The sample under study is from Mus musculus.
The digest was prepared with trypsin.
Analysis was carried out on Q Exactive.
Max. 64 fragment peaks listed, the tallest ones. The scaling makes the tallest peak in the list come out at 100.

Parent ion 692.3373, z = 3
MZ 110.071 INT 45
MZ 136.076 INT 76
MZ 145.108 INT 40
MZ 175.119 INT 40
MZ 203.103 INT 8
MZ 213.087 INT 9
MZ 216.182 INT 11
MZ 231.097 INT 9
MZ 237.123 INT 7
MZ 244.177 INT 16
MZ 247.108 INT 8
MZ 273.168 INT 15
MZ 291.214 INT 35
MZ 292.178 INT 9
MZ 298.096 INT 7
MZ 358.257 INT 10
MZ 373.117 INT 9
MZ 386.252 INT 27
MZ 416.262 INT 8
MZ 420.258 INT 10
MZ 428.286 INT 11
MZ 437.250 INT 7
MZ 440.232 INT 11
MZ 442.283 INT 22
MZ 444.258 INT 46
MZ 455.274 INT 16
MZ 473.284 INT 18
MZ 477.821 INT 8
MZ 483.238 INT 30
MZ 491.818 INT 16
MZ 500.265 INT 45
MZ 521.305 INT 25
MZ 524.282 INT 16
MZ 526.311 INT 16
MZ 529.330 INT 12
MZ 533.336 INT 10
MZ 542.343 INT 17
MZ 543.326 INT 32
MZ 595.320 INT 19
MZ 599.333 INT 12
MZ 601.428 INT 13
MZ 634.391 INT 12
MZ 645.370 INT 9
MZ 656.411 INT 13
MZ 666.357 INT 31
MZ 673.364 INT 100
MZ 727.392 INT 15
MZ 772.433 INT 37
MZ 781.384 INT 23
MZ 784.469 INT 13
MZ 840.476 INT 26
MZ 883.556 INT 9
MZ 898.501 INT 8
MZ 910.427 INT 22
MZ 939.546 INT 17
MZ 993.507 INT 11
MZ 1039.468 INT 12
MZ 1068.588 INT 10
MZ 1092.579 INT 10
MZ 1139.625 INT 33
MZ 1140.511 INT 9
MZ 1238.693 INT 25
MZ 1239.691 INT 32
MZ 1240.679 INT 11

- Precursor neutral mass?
  The expression (m/z − 1.00728) × 3 evaluates to 2073.990 Da.

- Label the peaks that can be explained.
  y1	175.119
y3	437.250
y4	524.282
y5	595.320
y6	666.357
y7	781.384
y8	910.427
y9	1039.468
y10	1140.511
b2	273.168
b3	386.252
b4	473.284
b6	673.364
b7	772.433
b4-H2O	455.274
b5-H2O	526.311
a3	358.257
a6	645.370
immonium Y	136.076
intact tag	145.108

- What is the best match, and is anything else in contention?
  [iTRAQ4plex]-GAISAEVYTEEDAASYVR
P(correct): 99%